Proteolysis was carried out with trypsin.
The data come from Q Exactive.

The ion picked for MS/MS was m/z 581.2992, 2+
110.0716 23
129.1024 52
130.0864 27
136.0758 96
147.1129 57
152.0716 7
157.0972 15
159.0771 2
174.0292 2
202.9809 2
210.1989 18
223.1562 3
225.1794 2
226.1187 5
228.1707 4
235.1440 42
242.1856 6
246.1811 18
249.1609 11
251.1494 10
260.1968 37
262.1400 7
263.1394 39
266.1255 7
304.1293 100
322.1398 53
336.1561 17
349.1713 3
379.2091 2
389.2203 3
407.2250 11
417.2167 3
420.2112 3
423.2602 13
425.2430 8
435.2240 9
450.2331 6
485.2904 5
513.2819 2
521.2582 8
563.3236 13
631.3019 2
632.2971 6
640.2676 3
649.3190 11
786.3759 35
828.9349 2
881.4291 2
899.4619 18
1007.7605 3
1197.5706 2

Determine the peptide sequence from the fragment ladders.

Precursor (2+) at m/z 581.2992: neutral mass 1160.584 Da.

y series, C-terminal residue first, counted from water plus a proton (19.018):
y1 147.1129: +128.0951 = K
y2 262.1400: +115.0271 = D
y3 349.1713: +87.0313 = S
y4 420.2112: +71.0399 = A
y5 521.2582: +101.0470 = T
y6 649.3190: +128.0608 = Q
y7 786.3759: +137.0569 = H
y8 899.4619: +113.0860 = L/I
Delta mass, final y ion to intact peptide (MH+): 262.13 = tentatively V + Y, order unknown

b fragments, read from the N-terminus, starting with one proton (1.007):
b2 263.1394: +262.1321 = tentatively V + Y, order unknown
b4 513.2819: +250.1425 = tentatively H + L/I, order unknown

From these steps alone: (262.1321 Da)LHQTASDK. Read L as L or I.

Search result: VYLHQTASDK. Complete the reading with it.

Gap 262.1321 -> VY (262.132)
Peptide mass: 1160.583 Da (calculated).

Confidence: 99%
Assigned peaks:
immonium H	110.0716
y1-H2O	129.1024
y1-NH3	130.0864
immonium Y	136.0758
y1	147.1129
int. AS	159.0771
int. LH-CO	223.1562
a2	235.1440
int. LH	251.1494
y2	262.1400
b2	263.1394
int. HQ	266.1255
y3	349.1713
int. LHQ	379.2091
y4	420.2112
y8++	450.2331
a4	485.2904
b4	513.2819
y5	521.2582
y6-H2O	631.3019
y6	649.3190
y7	786.3759
y8	899.4619